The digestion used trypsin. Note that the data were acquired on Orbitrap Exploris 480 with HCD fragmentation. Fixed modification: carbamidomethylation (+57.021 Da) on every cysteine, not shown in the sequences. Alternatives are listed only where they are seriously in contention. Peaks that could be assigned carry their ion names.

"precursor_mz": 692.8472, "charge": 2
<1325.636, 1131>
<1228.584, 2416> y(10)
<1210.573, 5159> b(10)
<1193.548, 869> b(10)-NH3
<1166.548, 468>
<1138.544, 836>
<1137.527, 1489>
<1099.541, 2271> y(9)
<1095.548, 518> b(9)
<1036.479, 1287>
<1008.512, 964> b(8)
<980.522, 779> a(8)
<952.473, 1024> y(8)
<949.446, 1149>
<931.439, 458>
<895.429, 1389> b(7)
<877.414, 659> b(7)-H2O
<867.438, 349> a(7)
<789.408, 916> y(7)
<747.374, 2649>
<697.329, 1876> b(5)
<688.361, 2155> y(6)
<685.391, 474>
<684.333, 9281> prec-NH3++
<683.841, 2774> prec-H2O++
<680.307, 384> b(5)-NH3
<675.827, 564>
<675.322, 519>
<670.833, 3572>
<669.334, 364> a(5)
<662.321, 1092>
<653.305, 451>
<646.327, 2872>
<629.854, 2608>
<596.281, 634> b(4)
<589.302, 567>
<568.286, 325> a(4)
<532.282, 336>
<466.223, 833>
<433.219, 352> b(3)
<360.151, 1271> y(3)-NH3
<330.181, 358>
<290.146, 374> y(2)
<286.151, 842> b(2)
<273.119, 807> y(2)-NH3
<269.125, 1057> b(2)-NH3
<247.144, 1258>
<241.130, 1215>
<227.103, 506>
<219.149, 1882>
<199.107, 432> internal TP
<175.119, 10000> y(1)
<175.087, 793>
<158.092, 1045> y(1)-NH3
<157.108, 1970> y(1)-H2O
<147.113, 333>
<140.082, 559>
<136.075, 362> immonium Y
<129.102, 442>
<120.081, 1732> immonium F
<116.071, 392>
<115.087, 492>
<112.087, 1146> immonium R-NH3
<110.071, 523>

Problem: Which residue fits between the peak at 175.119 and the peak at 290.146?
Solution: The difference is 115.027, which corresponds to aspartate (D), residue mass 115.027.

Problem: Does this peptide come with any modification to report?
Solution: None to report.

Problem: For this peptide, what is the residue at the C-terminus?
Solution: It is arginine (R).

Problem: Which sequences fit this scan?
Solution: REFYTPTLSDR
Est. probability: 0.99

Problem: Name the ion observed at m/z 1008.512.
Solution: m/z 1008.512 is due to b(8), that is, the first 8 residues (REFYTPTL), charge 1+.

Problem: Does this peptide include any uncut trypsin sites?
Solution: It contains 1, located after R1.

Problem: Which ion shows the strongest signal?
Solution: Assignment for m/z 175.119: y(1), i.e. the last residue (R), charge 1+.